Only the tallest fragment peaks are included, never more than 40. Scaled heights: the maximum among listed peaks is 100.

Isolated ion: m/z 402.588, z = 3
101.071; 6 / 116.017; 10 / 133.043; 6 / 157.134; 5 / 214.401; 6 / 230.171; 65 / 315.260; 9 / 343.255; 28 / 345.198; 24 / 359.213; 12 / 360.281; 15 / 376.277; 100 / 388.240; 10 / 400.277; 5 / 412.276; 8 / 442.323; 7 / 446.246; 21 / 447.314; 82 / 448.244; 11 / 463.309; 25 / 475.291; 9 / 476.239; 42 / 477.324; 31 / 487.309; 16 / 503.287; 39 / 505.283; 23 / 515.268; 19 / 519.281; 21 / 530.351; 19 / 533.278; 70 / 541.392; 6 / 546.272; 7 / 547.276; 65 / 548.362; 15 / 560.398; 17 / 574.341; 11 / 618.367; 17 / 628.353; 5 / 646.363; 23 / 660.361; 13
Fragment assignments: 230.171 intact tag, 359.213 b1, 376.277 y1, 446.246 b2, 447.314 y2, 505.283 a3, 515.268 b3-H2O, 533.278 b3, 560.398 y3, 618.367 a4, 628.353 b4-H2O, 646.363 b4
Suggested sequence: (+229.16)-ESSILAK(+229.16) (confidence 50%); or (+229.16)-ESSLLAK(+229.16) (confidence 50%)
Precursor neutral mass: 1204.742 Da

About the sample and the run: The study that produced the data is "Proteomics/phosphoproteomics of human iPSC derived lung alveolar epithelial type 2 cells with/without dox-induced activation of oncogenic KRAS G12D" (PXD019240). Sample species: Homo sapiens. Sample details: strain: iPSC line with NKX2-1 GFP and SFTPC tdTomato reporters; material: iPSC-derived alveolar epithelial type 2 cells; genotype: doxycycline-inducible KRAS G12D in AAVS1; extract: whole proteome; tmt mix: doxycycline vs vehicle. The protein sample was treated with trypsin for digestion. Mass spectrometer: Q Exactive HF-X. Note that fragments of known charge are reported as if singly charged.